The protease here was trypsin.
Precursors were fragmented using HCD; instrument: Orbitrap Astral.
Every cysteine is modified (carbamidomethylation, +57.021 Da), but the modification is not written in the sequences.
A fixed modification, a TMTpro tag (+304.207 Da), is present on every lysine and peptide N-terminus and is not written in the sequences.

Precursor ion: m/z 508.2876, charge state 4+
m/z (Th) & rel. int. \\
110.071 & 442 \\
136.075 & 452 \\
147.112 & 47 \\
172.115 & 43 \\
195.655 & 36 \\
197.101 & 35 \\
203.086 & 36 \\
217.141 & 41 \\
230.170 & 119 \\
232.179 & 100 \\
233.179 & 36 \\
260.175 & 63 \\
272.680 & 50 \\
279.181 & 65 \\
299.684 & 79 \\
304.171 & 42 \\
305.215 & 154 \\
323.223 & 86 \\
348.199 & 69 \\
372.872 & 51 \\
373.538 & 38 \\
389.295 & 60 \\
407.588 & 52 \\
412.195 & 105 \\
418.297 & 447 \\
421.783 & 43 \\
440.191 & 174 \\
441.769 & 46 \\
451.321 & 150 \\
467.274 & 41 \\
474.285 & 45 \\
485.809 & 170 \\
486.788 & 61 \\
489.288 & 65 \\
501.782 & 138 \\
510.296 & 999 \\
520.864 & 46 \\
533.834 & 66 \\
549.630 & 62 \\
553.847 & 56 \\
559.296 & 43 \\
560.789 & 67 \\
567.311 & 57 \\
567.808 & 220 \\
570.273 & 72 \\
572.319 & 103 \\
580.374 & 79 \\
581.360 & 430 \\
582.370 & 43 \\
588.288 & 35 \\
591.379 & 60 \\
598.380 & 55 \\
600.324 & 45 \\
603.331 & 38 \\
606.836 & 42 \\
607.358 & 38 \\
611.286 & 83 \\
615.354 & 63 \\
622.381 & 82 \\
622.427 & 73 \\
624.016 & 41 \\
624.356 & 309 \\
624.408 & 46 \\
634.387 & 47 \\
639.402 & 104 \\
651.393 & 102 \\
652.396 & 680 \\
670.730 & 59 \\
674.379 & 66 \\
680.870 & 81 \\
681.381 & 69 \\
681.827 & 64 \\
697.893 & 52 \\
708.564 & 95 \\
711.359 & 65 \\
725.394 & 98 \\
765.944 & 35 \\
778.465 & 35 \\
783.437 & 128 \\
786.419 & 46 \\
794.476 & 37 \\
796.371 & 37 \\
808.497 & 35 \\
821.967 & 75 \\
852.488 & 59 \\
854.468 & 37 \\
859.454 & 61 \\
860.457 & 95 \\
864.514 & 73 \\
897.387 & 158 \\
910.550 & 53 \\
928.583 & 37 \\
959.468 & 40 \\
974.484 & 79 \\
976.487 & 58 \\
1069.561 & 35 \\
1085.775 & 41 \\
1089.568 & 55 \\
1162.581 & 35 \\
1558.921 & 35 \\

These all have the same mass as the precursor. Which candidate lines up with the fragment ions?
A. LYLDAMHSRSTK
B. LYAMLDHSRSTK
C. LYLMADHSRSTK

B; LYAMLDHSRSTK.

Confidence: 0.99
Ions assigned:
110.07 immonium H
136.08 immonium Y
203.09 int AM
305.22 tag ion
418.30 b1+
441.77 y5++
451.32 y1+
501.78 y6-NH3++
510.30 y6++
559.30 y7-NH3++
567.81 y7++
581.36 b2+
615.35 y8-H2O++
622.38 y3-NH3+
624.36 y8++
624.41 a3+
634.39 b3-H2O+
639.40 y3+
652.40 b3+
680.87 y9-H2O++
725.39 y10++
778.47 y4-NH3+
783.44 b4+
864.51 y5-H2O+